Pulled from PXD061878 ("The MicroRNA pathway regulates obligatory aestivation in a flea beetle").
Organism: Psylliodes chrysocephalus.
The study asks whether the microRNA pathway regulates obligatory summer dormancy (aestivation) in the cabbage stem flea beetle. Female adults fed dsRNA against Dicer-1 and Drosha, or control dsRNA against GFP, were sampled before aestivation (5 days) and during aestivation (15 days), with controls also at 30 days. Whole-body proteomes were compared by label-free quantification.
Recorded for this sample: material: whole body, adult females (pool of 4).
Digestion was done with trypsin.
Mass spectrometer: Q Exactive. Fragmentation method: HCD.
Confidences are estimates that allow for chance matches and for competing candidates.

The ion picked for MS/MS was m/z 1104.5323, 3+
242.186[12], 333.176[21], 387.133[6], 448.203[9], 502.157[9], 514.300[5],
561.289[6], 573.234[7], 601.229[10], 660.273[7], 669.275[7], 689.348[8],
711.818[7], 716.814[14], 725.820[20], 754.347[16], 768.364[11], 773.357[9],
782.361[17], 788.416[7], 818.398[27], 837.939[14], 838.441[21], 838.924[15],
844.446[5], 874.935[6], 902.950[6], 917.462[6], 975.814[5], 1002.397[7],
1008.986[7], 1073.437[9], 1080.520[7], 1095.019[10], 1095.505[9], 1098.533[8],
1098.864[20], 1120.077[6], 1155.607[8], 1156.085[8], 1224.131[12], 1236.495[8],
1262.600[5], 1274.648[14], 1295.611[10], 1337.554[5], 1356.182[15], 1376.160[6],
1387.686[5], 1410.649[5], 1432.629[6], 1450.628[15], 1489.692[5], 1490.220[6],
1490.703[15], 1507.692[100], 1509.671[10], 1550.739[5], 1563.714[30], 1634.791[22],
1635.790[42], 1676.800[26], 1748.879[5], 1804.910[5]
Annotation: y3 +GEK = 333.176; y4 +D = 448.203; y5 +I = 561.289; y6 +Q = 689.348; y7 +V = 788.416; y8 +E = 917.462; y9 +Y = 1080.520; y11 +NT = 1295.611; y12 +D = 1410.649; y13 +P = 1507.692; y13(2+) = 754.347; y14 +K = 1635.790; y14(2+) = 818.398; y15 +I = 1748.879; y15(2+) = 874.935; y19(2+) = 1120.077; y20(2+) +A = 1155.607; y21(2+) +H = 1224.131; y22(2+) +T = 1274.648; y23(2+) +Y = 1356.182; b3 +C(pyrocam)KD = 387.133; b4 +D = 502.157; b5 +V = 601.229; b8 +YTH = 1002.397; b9 +A = 1073.437; b10 +Y = 1236.495; b11 +T = 1337.554; b11(2+) = 669.275; b12 +L = 1450.628; b12(2+) = 725.820; b13 +I = 1563.714; b13(2+) = 782.361; b14 +I = 1676.800; b15 +K = 1804.910; b15(2+) = 902.950; b17(2+) +PD = 1008.986; b21(2+) = 1262.600; b23(2+) +VQ = 1376.160; b25(2+) +ID = 1490.220; y13-18 = 1489.692; b11-18(2+) = 660.273; b12-18 = 1432.629; b12-18(2+) = 716.814; b13-18(2+) = 773.357; a5 = 573.234; precursor-18(3+) = 1098.533; precursor-17(3+) = 1098.864; internal-IK = 242.186
First choice: C(pyrocam)KDDVYTHAYTLIIKPDNTYEVQIDGEK
Reliability: 70%
Measured neutral mass: 3310.575 Da